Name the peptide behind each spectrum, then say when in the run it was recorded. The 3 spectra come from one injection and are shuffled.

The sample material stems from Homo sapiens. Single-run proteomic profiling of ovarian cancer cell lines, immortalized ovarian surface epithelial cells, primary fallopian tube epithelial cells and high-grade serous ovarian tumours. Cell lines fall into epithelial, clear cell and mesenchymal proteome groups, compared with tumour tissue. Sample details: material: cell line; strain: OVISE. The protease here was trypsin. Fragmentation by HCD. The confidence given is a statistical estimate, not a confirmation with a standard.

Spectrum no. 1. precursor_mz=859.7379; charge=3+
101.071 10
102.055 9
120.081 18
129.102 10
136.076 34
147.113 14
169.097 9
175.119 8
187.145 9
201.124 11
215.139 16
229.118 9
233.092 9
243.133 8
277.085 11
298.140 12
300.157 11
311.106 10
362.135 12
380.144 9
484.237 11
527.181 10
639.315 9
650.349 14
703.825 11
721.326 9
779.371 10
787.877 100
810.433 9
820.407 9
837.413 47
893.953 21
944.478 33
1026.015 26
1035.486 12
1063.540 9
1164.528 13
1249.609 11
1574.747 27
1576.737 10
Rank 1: YSEM[Oxidation]YTIVPAEIESQVEEC[Carbamidomethyl]RK (99%)
Peak annotations: 787.877: y13^2; 837.413: y14^2; 136.076: immonium Y; 944.478: y16^2; 1574.747: y13; 1026.015: y17^2; 893.953: y15^2; 215.139: int TI; 147.113: y1; 1164.528: y9; 1035.486: y8; 298.140: int PAE; 362.135: b3-18; 201.124: int VE-28; 703.825: y11^2; 277.085: int EM[Oxidation]; 527.181: b4; 101.071: immonium Q; 129.102: y1-18; 311.106: int M[Oxidation]Y; 779.371: y13-17^2; 187.145: int TI-28; 380.144: b3; 639.315: y10^2; 820.407: y6; 229.118: int VE; 721.326: y5; 102.055: immonium E; 233.092: b2-18; 169.097: int PA; 243.133: int EI
Elution time: 182.1 minutes

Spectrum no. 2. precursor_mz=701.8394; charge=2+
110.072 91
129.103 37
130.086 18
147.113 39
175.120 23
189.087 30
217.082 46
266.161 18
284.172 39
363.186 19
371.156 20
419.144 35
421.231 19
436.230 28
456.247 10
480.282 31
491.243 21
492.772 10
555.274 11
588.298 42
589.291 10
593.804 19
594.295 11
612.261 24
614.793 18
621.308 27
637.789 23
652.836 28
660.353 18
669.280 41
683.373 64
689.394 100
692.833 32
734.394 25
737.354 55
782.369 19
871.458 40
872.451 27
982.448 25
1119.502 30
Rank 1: SESDIHLAEHHK (99%)
Peak annotations: 110.072: immonium H; 217.082: b2; 669.280: b6; 871.458: y7; 147.113: y1; 284.172: y2; 129.103: y1-18; 419.144: b4; 692.833: p-18^2; 189.087: a2; 1119.502: b10; 436.230: y7^2; 621.308: y5; 982.448: b9; 734.394: y6; 782.369: b7; 593.804: y10^2; 421.231: y3; 130.086: y1-17; 266.161: y2-18; 492.772: y8^2
Elution time: 25.5 minutes

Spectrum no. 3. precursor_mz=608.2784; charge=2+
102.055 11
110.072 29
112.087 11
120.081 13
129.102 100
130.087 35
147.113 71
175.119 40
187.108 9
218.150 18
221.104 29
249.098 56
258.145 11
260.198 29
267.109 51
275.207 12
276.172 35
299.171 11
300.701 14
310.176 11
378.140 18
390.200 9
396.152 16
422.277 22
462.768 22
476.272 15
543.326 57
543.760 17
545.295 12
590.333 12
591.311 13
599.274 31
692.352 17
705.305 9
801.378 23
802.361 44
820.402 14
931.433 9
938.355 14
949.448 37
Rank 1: EHEQTDSEIK (99%)
Peak annotations: 129.102: y1-18; 147.113: y1; 249.098: b2-18; 267.109: b2; 949.448: y8; 130.087: y1-17; 599.274: p-18^2; 110.072: immonium H; 260.198: y2; 378.140: b3-18; 543.760: y9^2; 692.352: y6; 396.152: b3; 476.272: y4; 938.355: b8-18; 820.402: y7; 102.055: a1; 931.433: y8-18
Elution time: 18.5 minutes